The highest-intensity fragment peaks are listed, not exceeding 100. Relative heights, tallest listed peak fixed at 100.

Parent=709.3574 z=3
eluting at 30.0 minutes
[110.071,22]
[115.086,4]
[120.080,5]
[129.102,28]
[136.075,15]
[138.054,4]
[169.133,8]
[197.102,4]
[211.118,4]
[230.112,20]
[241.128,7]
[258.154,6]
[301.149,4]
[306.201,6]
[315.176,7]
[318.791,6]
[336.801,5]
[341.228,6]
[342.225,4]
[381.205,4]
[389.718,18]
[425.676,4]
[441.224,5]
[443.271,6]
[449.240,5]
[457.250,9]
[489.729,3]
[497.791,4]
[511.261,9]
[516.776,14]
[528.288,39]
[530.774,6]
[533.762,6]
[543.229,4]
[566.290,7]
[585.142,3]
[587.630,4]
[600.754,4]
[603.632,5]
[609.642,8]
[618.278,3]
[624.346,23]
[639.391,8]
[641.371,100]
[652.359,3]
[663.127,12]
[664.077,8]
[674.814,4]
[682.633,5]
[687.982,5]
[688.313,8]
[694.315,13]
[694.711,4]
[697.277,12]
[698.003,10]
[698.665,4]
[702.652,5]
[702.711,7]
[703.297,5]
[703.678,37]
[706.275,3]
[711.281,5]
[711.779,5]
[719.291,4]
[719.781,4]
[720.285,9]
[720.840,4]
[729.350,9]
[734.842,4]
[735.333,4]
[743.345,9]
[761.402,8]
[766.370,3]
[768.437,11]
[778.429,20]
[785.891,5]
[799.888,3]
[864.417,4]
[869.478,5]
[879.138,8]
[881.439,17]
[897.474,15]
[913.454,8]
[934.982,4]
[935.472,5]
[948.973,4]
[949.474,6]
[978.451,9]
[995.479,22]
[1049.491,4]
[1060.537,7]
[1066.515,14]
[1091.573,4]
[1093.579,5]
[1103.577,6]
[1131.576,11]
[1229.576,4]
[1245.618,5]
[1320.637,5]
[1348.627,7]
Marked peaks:
230.112,y2 +PN
301.149,y3 +A
457.250,y4 +R
528.288,y5 +A
641.371,y6 +L
778.429,y7 +H
389.718,y7(2+)
881.439,y8 +C
441.224,y8(2+)
995.479,y9 +N
1066.515,y10 +A
533.762,y10(2+)
1229.576,y11 +Y
315.176,b3 +GTR
443.271,b4 +K
639.391,b6 +PV
768.437,b7 +E
897.474,b8 +E
449.240,b8(2+)
1060.537,b9 +Y
530.774,b9(2+)
1131.576,b10 +A
566.290,b10(2+)
1245.618,b11 +N
1348.627,b12 +C
674.814,b12(2+)
743.345,b13(2+) +H
799.888,b14(2+) +L
913.454,b16(2+) +AR
948.973,b17(2+) +A
511.261,y5-17
624.346,y6-17
761.402,y7-17
381.205,y7-17(2+)
864.417,y8-17
978.451,y9-17
489.729,y9-17(2+)
1049.491,y10-17
735.333,y13-18(2+)
869.478,a8
1103.577,a10
1320.637,a12
703.678,p-17(3+)
258.154,int. TR
341.228,int. LAR
618.278,int. PVEEY
110.071,immonium H
136.075,immonium Y
949.474,b17(2+) 13C
Best hit: GTRKPVEEYANCHLARAPN
Reliability: 99%
Modifications: none; Error: +0.8 ppm; Explained intensity: 65%; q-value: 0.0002; Protein's organism: Homo sapiens

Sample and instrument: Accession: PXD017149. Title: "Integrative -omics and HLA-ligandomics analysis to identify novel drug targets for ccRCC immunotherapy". The biological source of the sample is Homo sapiens. Sample conditions: material: tumor tissue; clinical group: clear cell renal cell carcinoma; extract: HLA class II peptides (Tü39 and L243 immunoprecipitation). Sample preparation did not include digestion with a protease. Spectra were acquired by HCD fragmentation; the instrument was LTQ Orbitrap.